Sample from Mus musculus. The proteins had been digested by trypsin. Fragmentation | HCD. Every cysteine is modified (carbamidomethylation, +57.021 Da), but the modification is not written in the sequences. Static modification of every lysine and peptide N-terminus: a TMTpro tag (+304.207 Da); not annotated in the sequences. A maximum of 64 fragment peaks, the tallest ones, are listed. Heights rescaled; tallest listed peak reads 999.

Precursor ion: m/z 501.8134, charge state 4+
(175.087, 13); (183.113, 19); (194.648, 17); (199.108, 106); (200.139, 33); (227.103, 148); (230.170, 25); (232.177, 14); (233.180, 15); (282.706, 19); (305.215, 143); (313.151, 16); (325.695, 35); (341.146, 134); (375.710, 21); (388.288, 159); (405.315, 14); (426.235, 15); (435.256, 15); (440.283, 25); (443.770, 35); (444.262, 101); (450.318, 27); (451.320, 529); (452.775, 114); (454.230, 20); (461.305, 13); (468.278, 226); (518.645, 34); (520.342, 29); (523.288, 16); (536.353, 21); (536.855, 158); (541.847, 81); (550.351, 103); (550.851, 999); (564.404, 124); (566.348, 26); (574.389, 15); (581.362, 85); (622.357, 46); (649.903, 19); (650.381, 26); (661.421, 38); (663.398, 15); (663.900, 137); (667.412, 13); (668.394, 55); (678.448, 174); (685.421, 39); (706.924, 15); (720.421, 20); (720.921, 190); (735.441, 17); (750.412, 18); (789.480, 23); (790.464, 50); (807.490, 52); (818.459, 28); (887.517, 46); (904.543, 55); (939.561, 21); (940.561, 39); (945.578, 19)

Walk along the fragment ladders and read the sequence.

For the precursor at m/z 501.8134 in charge state 4+, the neutral mass is 2003.224 Da.

y ladder from the C-terminus, baseline water + proton = 19.018:
y1 451.320: +432.302 = K(+304.21)
y2 564.404: +113.084 = L/I
y3 678.448: +114.044 = N
y4 807.490: +129.042 = E
y5 904.543: +97.053 = P
Delta mass, final y ion to intact peptide (MH+): 1099.69 = a stretch that the mass alone does not identify

b series, read from the N-terminus, beginning at a proton (1.007):
b1 468.278: +467.271 = Y with the terminal +304.21
b2 581.362: +113.084 = L/I
b3 668.394: +87.032 = S

Given the precursor mass, the b ion at 668.394 and the y ion at 904.543 break bonds that are 432.30 apart: K(+304.21)

Record: peptide YISKPENLK, matched; mass 2003.224 Da, calculated. Telling L from I takes more than these masses.

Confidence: 0.99
Marked peaks: 451.320 -> y1+, 564.404 -> y2+, 282.706 -> y2++, 678.448 -> y3+, 807.490 -> y4+, 904.543 -> y5+, 452.775 -> y5++, 468.278 -> b1+, 581.362 -> b2+, 668.394 -> b3+, 550.851 -> b4++, 663.900 -> b6++, 720.921 -> b7++, 661.421 -> y3-NH3+, 789.480 -> y4-H2O+, 790.464 -> y4-NH3+, 887.517 -> y5-NH3+, 443.770 -> y5-H2O++, 444.262 -> y5-NH3++, 650.381 -> b3-H2O+, 541.847 -> b4-H2O++, 440.283 -> a1+, 199.108 -> internal-PE-CO, 227.103 -> internal-PE, 341.146 -> internal-PEN, 454.230 -> internal-PENL, 520.342 -> internal-SK, 305.215 -> tag ion